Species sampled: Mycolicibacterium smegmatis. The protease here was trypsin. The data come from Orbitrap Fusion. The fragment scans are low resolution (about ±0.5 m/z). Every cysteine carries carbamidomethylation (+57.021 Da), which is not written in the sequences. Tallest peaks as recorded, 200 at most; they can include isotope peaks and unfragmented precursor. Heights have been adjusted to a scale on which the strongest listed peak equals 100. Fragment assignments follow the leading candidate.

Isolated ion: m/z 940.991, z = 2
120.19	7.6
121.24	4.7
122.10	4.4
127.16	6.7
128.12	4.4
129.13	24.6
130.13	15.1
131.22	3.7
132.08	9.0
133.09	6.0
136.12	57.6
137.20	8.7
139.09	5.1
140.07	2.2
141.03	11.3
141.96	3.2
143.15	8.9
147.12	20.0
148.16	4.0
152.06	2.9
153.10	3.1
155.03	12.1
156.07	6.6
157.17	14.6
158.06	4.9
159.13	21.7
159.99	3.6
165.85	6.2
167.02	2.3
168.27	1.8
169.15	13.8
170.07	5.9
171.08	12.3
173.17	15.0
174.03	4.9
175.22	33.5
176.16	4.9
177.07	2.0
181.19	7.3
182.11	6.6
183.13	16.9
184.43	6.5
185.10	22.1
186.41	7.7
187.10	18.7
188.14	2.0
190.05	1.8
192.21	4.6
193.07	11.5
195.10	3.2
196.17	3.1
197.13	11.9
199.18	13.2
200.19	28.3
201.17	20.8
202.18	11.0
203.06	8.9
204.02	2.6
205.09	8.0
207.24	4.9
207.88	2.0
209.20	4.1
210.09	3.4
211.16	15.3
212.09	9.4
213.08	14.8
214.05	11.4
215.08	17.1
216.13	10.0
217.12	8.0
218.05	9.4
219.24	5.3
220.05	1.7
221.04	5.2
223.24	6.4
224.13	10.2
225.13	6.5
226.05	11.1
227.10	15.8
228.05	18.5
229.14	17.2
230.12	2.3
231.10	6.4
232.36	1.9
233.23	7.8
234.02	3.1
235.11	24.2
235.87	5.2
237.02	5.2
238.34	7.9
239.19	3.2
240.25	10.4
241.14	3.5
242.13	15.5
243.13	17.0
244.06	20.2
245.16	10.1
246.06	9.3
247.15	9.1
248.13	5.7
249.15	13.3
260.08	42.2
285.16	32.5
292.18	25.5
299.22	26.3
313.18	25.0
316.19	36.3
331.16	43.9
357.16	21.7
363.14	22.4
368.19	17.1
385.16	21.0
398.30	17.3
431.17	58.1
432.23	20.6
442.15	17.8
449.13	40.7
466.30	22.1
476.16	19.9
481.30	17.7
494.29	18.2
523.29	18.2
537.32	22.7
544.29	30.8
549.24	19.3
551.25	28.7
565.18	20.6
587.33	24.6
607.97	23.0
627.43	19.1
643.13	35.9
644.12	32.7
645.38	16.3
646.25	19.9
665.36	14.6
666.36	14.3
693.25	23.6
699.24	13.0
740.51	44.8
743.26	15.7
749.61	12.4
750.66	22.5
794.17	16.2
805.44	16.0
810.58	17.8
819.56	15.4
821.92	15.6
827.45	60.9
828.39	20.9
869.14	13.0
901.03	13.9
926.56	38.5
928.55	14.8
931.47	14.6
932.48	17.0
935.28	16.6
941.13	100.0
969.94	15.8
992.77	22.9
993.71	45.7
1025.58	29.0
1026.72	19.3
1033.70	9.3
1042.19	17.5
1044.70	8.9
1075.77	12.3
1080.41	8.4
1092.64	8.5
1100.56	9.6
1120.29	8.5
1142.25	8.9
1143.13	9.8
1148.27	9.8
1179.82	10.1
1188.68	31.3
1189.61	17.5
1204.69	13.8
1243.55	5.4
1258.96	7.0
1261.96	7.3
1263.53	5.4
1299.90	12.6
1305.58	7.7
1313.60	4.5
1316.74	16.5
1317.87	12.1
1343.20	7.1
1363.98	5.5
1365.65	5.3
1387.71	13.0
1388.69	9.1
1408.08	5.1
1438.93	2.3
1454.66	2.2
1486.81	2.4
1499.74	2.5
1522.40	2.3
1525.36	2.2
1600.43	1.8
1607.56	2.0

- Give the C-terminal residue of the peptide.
  That is lysine (K).

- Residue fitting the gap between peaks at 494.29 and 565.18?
  The gap is 70.89, which matches alanine (A), residue mass 71.04.

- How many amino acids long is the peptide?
  Number of residues: 18.

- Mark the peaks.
  129.13 -> y1-H2O | 136.12 -> imm. Y | 147.12 -> y1 | 185.10 -> b2-H2O | 203.06 -> b2 | 242.13 -> y2-H2O or b3-H2O | 243.13 -> y2-NH3 | 260.08 -> b3 or y2 | 331.16 -> b4 | 476.16 -> b5-H2O | 494.29 -> b5 | 544.29 -> y5 | 565.18 -> b6 | 693.25 -> b7 | 740.51 -> y7 | 827.45 -> y8 | 828.39 -> y8 13C | 926.56 -> y9 | 1025.58 -> y10 | 1026.72 -> y10 13C | 1188.68 -> y11 | 1189.61 -> y11 13C | 1316.74 -> y12 | 1317.87 -> y12 13C | 1387.71 -> y13 | 1388.69 -> y13 13C

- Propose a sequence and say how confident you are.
  SDGAYAQYVVSPVGNLLK
Probability correct: 99%